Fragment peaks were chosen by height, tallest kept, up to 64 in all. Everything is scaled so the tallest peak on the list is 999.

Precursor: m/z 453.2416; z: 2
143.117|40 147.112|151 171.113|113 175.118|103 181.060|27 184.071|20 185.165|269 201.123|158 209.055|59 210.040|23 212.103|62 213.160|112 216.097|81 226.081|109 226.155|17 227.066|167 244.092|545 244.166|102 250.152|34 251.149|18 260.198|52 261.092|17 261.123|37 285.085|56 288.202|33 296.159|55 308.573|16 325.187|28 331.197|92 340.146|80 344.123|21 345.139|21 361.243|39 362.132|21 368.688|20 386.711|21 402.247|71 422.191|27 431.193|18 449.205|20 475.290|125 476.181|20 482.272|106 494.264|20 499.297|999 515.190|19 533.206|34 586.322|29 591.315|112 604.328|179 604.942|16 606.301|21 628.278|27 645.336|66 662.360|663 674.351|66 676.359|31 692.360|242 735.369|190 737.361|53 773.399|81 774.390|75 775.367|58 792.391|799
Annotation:
mz,ion
143.117,a2+
147.112,y1+
171.113,b2+
260.198,y2+
345.139,int. ENT
361.243,y3+
431.193,b4+
475.290,y4+
476.181,int. MENT
586.322,y5-H2O+
604.328,y5+
628.278,b6-H2O+
735.369,y6+
775.367,y7-NH3+
792.391,y7+
Peptide call: LGMENTLK, 99%
Mods: none
Chemical formula: C38H68N10O13S
Monoisotopic mass: 904.4688 Da
Precursor error: -0.2 ppm
Explained intensity: 27%
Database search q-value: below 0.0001
Source protein: Putative Flp pilus-assembly TadG-like N-terminal domain-containing protein (Bd0148, Q6MRD9)
Position in protein: 248-255
Organism: Bdellovibrio bacteriovorus
Order taken from the database: none

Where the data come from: The peptides come from proteins digested with trypsin. Fragmentation technique: HCD.